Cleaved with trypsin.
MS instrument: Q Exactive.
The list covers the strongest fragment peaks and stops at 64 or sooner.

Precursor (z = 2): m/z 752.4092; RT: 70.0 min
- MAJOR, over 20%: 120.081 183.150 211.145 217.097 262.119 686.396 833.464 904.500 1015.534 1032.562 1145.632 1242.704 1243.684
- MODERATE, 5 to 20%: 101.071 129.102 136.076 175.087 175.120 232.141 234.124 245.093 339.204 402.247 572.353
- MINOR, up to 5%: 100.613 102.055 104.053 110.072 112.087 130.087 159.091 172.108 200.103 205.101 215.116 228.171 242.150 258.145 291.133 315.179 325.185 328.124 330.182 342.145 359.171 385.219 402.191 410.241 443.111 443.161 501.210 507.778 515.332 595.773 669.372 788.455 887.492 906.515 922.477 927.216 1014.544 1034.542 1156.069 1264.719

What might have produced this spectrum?
FNPIQAFNGLGIGR
Confidence in the match: firm, 99%

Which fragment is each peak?
1032.562 = y10, 904.500 = y9, 183.150 = PI-CO internal, 120.081 = F immonium, 833.464 = y8, 262.119 = b2, 1015.534 = y10-NH3, 1242.704 = y12, 686.396 = y7, 211.145 = PI internal, 339.204 = PIQ internal, 402.247 = y4, 175.120 = y1, 572.353 = y6, 101.071 = Q immonium, 232.141 = y2, 245.093 = b2-NH3, 234.124 = a2, 359.171 = b3, 242.150 = IQ internal, 172.108 = QA-CO internal, 200.103 = QA internal, 342.145 = b3-NH3, 325.185 = NPI internal, 410.241 = PIQA internal, 669.372 = y7-NH3, 515.332 = y5, 112.087 = R-NH3 immonium, 385.219 = y4-NH3, 215.116 = y2-NH3

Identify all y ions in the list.
y1, y2, y4, y5, y6, y7, y8, y9, y10 and y12.